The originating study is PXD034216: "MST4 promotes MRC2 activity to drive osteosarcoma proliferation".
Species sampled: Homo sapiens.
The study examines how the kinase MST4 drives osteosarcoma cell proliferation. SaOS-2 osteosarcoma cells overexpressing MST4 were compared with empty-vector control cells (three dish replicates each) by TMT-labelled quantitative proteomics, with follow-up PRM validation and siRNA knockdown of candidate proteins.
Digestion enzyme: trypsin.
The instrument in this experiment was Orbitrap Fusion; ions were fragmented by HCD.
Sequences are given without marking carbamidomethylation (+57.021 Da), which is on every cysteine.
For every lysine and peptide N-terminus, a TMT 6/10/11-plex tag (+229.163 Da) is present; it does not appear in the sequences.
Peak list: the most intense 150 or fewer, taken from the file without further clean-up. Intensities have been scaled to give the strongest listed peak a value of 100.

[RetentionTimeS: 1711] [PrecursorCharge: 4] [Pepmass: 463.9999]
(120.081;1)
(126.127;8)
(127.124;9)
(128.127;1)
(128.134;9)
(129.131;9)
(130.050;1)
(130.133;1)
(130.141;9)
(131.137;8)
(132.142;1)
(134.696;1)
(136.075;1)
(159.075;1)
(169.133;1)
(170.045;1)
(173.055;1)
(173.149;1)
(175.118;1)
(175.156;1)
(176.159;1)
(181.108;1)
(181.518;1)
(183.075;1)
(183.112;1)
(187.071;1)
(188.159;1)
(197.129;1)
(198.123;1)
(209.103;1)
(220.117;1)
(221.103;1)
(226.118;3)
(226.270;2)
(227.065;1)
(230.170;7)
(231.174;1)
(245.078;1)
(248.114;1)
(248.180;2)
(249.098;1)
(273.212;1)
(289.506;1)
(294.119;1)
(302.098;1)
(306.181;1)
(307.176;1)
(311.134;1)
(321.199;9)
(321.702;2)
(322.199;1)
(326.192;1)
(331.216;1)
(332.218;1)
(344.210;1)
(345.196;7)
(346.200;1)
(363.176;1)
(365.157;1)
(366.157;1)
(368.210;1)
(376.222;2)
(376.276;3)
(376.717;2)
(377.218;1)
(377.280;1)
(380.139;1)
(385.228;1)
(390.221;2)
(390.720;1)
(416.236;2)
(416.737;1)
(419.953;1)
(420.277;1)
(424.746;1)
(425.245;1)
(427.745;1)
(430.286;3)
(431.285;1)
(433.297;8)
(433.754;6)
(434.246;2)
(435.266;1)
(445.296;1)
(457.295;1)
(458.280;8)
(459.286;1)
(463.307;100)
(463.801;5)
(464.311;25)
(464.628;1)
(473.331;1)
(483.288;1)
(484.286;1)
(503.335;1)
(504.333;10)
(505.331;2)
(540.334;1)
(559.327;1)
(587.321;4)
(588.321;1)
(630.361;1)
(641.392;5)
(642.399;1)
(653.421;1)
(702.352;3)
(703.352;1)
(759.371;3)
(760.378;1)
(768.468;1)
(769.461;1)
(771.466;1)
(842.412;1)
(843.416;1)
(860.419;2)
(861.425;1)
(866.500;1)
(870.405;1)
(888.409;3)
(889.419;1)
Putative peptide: DLEDGEVPQHAGK (confident, 99%)
Modified residues: only the fixed ones
Elemental formula: C74[13C]8H131N19[15N]2O27
Theoretical neutral mass: 1851.9732 Da
Matched intensity: 50%
Bond coverage: 12 of 12
Annotated peaks: y3 at 504.333, reporter ion at 130.141, reporter ion at 128.134, y4++ at 321.199, reporter ion at 129.131, reporter ion at 127.124, reporter ion at 126.127, y2 at 433.297, reporter ion at 131.137, b2 at 458.280, tag ion at 230.170, b1 at 345.196, y6++ at 433.754, y4 at 641.392, b3 at 587.321, b5 at 759.371, y1 at 376.276, a2 at 430.286, b6 at 888.409, b4 at 702.352, PQ internal at 226.118, y5-NH3++ at 376.717, y4++ 13C at 321.702, a6 at 860.419, b6-H2O at 870.405, y4 13C at 642.399, GE internal at 187.071, PQH internal at 363.176, HA internal at 209.103, EDG internal at 302.098, y7++ at 483.288, a3 at 559.327, PQ-CO internal at 198.123, b3 13C at 588.321, b2 13C at 459.286, b6 13C at 889.419, y6+++ at 289.506, b1 13C at 346.200, b4 13C at 703.352, GE-CO internal at 159.075, b5 13C at 760.378, DG internal at 173.055, VP-CO internal at 169.133, tag ion 13C at 231.174, a2 13C at 431.285, y6 at 866.500, y5++ at 385.228, VP internal at 197.129, HA-CO internal at 181.108, y5-NH3++ 13C at 377.218, a6 13C at 861.425, y1 13C at 377.280, y6-NH3++ at 425.245, ED-H2O internal at 227.065, ED internal at 245.078, reporter ion 13C at 132.142, reporter ion at 130.133, reporter ion at 128.127